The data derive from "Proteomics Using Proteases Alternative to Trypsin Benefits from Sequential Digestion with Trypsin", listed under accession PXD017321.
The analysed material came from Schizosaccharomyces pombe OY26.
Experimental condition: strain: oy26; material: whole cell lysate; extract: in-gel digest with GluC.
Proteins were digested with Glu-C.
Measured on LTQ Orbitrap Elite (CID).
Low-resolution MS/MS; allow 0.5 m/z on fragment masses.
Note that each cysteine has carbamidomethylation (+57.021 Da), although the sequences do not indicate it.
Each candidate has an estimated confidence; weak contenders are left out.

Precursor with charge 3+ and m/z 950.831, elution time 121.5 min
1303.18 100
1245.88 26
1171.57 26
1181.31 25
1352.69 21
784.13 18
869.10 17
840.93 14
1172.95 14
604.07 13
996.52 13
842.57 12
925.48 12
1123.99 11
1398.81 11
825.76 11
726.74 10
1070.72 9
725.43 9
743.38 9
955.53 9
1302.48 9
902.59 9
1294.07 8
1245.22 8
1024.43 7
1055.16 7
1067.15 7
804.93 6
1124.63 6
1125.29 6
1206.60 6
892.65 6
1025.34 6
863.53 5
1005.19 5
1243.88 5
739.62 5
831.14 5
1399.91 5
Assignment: TDWKVIVIDVNDPLAPKLNDIEDVE
P(correct): 0.99
Modified residues: none
Monoisotopic mass: 2849.4699 Da
Explained intensity: 41%
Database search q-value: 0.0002
Protein: Inorganic pyrophosphatase (ppa1, P19117)
Position in protein: 153-177
Measured neutral mass: 2849.471 Da
Residues whose order the peaks leave open: T1-I6, V10-D12, P13-L14, P16-D20, I21-E22
Annotated peaks: 604.07: y5, 725.43: b6-H2O, 726.74: y13 2+, 739.62: b13-H2O 2+, 743.38: b6, 804.93: b14 2+, 840.93: b15 2+, 842.57: b7, 869.10: b23 3+, 955.53: b8, 1005.19: y18 2+, 1070.72: b9, 1123.99: b20 2+, 1171.57: y10, 1245.22: b22 2+, 1302.48: b23 2+, 1352.69: b24 2+, 1398.81: b12, 1399.91: b12 M+1